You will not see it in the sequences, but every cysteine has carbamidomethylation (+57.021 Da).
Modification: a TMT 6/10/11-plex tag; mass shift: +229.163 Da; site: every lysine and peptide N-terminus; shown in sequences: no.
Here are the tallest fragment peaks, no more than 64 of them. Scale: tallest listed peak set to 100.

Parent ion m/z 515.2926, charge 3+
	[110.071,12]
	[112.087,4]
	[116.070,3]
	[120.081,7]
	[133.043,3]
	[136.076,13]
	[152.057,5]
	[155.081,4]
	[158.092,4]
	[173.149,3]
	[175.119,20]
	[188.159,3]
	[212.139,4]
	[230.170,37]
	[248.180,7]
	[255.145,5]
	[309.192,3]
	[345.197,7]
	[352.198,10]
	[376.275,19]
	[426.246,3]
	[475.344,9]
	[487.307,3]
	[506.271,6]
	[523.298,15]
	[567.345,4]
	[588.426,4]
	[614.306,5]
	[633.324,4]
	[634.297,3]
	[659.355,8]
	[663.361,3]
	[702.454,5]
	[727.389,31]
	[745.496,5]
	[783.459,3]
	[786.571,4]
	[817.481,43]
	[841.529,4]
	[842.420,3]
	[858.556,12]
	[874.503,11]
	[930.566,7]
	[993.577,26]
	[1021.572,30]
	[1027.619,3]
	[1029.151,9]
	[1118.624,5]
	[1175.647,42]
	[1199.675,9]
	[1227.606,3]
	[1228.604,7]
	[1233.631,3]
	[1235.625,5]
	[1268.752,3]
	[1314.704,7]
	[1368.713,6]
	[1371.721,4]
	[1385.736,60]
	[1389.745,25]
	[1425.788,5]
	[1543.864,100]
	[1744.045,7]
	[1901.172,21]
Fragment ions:
ion	m/z
y1 +R	175.119
y4 +GPP	426.246
y5 +P	523.298
y7 +GF	727.389
y8 +D	842.420
y9 +K	1199.675
b1 +D	345.197
b2 +K	702.454
b3 +D	817.481
b4 +G	874.503
b5 +F	1021.572
b6 +P	1118.624
b7 +G	1175.647
y1-NH3	158.092
y2-NH3	255.145
y3-NH3	352.198
y5-NH3	506.271
a5	993.577
parent	1543.864
R-NH3 immonium	112.087
F immonium	120.081
whole tag	230.170
Assignment: DKDGFPGPPR, 99%
Elemental formula: C64[13C]8H112N16[15N]2O19 | Theoretical neutral mass: 1542.8560 Da | Error: -0.0 ppm | Intensity explained: 57% | Backbone bonds with an ion: 8 of 9 | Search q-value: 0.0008 | Protein: Protein FAM83G (FAM83G, A6ND36) | Residues: 710-719

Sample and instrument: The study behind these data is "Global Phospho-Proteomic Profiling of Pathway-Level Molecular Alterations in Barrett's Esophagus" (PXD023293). Organism of origin: Homo sapiens. Sample conditions: material: esophageal biopsy; multiplexed: Barrett's esophagus, paired adjacent normal and non-Barrett's control biopsies. Digestion enzyme: trypsin. MS used: Q Exactive HF-X. The software merged each recognised isotope cluster into one peak at charge 1.